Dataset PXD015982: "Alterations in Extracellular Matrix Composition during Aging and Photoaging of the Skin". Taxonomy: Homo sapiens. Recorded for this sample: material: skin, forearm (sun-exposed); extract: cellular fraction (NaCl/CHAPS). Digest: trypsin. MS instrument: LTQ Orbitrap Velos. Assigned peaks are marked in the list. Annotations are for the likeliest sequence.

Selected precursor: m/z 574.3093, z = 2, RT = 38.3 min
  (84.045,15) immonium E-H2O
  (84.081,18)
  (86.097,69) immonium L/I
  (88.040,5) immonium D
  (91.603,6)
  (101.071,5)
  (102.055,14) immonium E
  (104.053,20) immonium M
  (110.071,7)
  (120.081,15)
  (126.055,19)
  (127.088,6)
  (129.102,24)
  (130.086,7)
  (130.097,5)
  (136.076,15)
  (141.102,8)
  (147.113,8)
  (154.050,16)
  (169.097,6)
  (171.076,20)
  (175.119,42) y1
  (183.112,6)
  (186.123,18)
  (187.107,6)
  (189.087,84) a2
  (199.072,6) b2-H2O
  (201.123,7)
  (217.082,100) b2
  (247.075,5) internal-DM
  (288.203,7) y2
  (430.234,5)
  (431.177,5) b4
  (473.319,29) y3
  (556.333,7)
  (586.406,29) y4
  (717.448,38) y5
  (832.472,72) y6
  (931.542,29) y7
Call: SEVDMLK(cam)IR - probable
Modifications: carbamidomethylation on K7
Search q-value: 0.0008
Precursor neutral mass: 1146.604 Da
Residues the ladder does not order: S1-E2